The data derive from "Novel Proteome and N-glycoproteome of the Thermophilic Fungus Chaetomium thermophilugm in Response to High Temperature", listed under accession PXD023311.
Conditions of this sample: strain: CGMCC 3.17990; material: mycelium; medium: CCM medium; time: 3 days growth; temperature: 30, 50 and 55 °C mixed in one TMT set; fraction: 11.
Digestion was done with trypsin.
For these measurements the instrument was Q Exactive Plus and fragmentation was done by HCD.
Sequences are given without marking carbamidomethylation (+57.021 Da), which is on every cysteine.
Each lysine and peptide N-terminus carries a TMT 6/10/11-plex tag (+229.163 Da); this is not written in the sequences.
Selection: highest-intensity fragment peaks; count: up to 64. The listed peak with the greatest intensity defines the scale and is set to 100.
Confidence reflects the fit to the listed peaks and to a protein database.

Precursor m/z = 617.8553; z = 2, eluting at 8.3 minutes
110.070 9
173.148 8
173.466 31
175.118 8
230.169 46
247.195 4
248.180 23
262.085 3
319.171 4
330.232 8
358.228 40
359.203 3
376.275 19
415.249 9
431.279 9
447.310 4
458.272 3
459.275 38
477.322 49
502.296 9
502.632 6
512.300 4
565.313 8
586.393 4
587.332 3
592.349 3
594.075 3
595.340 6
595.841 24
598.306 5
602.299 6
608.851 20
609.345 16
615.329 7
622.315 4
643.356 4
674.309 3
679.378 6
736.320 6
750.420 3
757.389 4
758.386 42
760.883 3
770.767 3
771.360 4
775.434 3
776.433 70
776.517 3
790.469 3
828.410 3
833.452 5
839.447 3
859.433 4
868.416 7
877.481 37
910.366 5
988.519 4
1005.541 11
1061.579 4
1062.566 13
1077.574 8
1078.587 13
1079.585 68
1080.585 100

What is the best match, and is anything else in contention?
QTPSDTK - confident

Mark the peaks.
y1 at 376.28 | y2 at 477.32 | y3 at 592.35 | y4 at 679.38 | y5 at 776.43 | y6 at 877.48 | b1 at 358.23 | b2 at 459.28 | b4 at 643.36 | b5 at 758.39 | b6 at 859.43 | a1 at 330.23 | a2 at 431.28 | parent-H2O(2+) at 608.85 | parent-NH3(2+) at 609.35 | whole tag at 230.17

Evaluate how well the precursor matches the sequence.
The calculated m/z equals 617.8558; accordingly, the error equals -0.8 ppm.

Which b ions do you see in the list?
b1, b2, b4, b5 and b6.

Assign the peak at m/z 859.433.
m/z: 859.433 | Ion: b6 | Description: the first 6 residues (QTPSDT), charge 1+